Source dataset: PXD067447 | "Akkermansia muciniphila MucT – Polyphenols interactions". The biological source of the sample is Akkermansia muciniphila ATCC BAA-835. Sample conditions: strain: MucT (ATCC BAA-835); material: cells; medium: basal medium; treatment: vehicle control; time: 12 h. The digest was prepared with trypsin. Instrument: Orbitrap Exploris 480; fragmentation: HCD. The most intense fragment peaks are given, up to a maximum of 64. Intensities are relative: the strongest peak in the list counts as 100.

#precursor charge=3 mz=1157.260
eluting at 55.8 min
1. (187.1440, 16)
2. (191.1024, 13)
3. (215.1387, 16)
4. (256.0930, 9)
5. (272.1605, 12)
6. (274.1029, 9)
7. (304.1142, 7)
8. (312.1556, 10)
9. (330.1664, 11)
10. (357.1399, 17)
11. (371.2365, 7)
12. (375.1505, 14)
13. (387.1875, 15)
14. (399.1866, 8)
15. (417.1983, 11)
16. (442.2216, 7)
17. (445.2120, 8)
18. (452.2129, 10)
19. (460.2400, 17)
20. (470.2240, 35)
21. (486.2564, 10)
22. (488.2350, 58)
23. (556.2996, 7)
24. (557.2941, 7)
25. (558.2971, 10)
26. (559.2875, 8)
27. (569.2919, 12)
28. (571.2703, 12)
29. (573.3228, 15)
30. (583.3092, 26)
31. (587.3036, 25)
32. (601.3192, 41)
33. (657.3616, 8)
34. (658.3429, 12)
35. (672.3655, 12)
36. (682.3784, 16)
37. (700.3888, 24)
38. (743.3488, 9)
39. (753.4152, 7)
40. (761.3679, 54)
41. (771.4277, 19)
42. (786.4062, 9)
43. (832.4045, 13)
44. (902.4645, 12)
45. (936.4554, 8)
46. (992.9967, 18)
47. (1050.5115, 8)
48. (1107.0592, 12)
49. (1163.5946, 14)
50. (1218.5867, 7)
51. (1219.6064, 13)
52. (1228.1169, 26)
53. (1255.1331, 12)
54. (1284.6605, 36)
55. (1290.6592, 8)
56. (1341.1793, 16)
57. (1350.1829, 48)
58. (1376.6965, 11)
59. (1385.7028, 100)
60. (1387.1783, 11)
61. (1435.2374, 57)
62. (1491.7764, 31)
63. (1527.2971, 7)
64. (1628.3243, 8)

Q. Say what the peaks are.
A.
  191.1024 y2
  761.3679 y8
  832.4045 y9
  1218.5867 y12
  936.4554 y18 2+
  992.9967 y19 2+
  1050.5115 y20 2+
  1107.0592 y21 2+
  1163.5946 y22 2+
  1228.1169 y23 2+
  1284.6605 y24 2+
  1350.1829 y25 2+
  1385.7028 y26 2+
  1435.2374 y27 2+
  1491.7764 y28 2+
  1527.2971 y29 2+
  1628.3243 y31 2+
  215.1387 b2
  330.1664 b3
  417.1983 b4
  488.2350 b5
  601.3192 b6
  700.3888 b7
  771.4277 b8
  902.4645 b9
  1219.6064 y23-NH3 2+
  1341.1793 y25-H2O 2+
  1376.6965 y26-H2O 2+
  312.1556 b3-H2O
  399.1866 b4-H2O
  470.2240 b5-H2O
  583.3092 b6-H2O
  682.3784 b7-H2O
  753.4152 b8-H2O
  187.1440 a2
  460.2400 a5
  573.3228 a6
  256.0930 int(DSA-H2O)
  272.1605 int(SAL)
  274.1029 int(DSA)
  304.1142 int(TDS)
  375.1505 int(TDSA)
  387.1875 int(EKE)
  445.2120 int(AMIE)
  571.2703 int(PATTEA)

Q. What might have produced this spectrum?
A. LTDSALVAMIEIIDLPREAAEKEEAPATTEATA (prob. 99%)

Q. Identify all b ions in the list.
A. b2, b3, b4, b5, b6, b7, b8 and b9.